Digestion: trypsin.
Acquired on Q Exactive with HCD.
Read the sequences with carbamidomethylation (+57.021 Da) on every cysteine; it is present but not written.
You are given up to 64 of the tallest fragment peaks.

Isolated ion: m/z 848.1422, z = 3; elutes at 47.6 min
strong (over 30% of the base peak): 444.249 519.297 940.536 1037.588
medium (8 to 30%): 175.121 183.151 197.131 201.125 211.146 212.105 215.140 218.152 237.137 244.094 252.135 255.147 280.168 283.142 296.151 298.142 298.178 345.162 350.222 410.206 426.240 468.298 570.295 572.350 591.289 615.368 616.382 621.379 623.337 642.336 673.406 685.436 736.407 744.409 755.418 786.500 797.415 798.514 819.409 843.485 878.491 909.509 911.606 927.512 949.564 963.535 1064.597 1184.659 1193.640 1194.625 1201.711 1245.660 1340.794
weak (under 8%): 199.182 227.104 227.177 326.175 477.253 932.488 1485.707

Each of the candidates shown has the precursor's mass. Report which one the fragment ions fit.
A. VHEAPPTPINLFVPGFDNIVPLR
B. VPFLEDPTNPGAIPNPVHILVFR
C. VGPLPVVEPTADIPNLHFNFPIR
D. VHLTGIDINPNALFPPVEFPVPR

Option D, VHLTGIDINPNALFPPVEFPVPR. Matches (b and y ions) = 3 for A, 3 for B, 3 for C and 16 for D.

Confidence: firm, 99%
Fragment matches: y1 175.121, y4 468.298, y5 615.368, y6 744.409, y7 843.485, y8 940.536, y9 1037.588, y9 2+ 519.297, y10 1184.659, b2 237.137, b3 350.222, b6 621.379, b7 736.407, b9 963.535, b12 1245.660, b12 2+ 623.337, y2-NH3 255.147, PNA internal 283.142, PVE internal 326.175, PPVEF internal 570.295
Probable co-eluting peptide: ATPLSLCALTAVDQSVLLLKPEAK/3 at m/z 846.82, with y2 218.152, y4 444.249, y5 572.350, y6 685.436, y7 798.514, y8 911.606, b9 927.512, y12 1340.794